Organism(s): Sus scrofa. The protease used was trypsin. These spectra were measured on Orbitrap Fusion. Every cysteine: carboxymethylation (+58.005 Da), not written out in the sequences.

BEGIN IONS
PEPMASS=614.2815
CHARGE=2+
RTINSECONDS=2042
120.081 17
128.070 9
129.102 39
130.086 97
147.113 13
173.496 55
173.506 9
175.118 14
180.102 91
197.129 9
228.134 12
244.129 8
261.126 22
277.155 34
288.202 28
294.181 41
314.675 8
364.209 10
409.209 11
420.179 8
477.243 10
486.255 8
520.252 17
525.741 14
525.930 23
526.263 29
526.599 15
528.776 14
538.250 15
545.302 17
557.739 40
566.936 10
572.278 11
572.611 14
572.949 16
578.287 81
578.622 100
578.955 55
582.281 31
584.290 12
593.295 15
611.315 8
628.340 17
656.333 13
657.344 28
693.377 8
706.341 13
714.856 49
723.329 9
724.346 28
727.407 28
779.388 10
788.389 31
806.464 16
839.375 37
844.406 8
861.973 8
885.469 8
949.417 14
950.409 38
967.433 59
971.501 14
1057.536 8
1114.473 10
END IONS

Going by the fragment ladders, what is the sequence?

The precursor is at m/z 614.2815, its charge is 2+, and its neutral mass is 1226.548 Da.

y series from the C-terminal end, starting value H2O + H+ (19.018):
y1 147.113: +128.095 = K
y2 294.181: +147.068 = F
y3 409.209: +115.028 = D
y4 538.250: +129.041 = E
y? 724.346: +186.096 = a gap that fits W, or S + V (order open)
y? 839.375: +115.029 = D
y? 967.433: +128.058 = Q
y? 1114.473: +147.040 = M(+15.99)
MH+ minus the last y ion: 113.08 = L/I

That gives LM[Oxidation]QD<186.096>EDFK; these steps do not settle the rest. Each L may be isoleucine.

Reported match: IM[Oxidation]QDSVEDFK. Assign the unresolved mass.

SV weighs 186.100, for the gap of 186.096.
Its calculated mass is 1226.549 Da, and the precursor gives 1226.548.

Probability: 99%
Peak assignments:
120.081 → Imm-F
129.102 → y1-H2O
130.086 → y1-NH3
147.113 → y1
197.129 → b2-CH4SO
261.126 → b2
277.155 → y2-NH3
294.181 → y2
409.209 → y3
525.741 → y9-CH4SO 2+
538.250 → y4
557.739 → y9 2+
582.281 → precursor-CH4SO 2+
706.341 → y6-H2O
724.346 → y6
839.375 → y7
949.417 → y8-H2O
950.409 → y8-NH3
967.433 → y8
1114.473 → y9